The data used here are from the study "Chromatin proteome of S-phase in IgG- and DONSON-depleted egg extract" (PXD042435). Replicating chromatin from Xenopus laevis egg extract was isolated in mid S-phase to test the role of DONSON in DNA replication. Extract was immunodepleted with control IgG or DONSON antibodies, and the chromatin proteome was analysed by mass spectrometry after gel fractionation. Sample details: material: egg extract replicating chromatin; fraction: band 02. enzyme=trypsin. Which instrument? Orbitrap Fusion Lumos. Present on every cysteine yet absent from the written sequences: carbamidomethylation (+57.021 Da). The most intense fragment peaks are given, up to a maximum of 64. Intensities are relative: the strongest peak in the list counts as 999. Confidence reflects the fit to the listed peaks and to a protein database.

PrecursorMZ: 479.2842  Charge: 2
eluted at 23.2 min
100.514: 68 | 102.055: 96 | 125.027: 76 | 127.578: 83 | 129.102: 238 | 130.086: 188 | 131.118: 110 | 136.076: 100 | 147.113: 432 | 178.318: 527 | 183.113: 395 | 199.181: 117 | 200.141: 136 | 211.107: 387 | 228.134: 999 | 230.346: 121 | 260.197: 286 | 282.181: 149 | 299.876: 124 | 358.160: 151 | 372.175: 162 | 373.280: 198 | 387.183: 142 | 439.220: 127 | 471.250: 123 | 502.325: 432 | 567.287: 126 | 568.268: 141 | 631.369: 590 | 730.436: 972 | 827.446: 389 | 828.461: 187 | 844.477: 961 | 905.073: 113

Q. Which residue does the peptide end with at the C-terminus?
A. Lysine, written K.

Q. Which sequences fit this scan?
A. LNVEELLK
Chance of being right: 0.99
Close rivals: -

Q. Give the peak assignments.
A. imm. E = 102.055; y(1)-H2O = 129.102; y(1)-NH3 = 130.086; y(1) = 147.113; a(2) = 200.141; b(2)-NH3 = 211.107; b(2) = 228.134; y(2) = 260.197; VEE internal = 358.160; EEL internal = 372.175; y(3) = 373.280; b(4)-NH3 = 439.220; y(4) = 502.325; b(5)-NH3 = 568.268; y(5) = 631.369; y(6) = 730.436; y(7)-NH3 = 827.446; y(7) = 844.477

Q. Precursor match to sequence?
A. We calculate m/z 479.2844, so the error is -0.4 ppm.

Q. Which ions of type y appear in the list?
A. y1, y2, y3, y4, y5, y6 and y7.

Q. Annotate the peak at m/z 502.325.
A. That peak, m/z 502.325, is y(4): the last 4 residues (ELLK), charge 1+.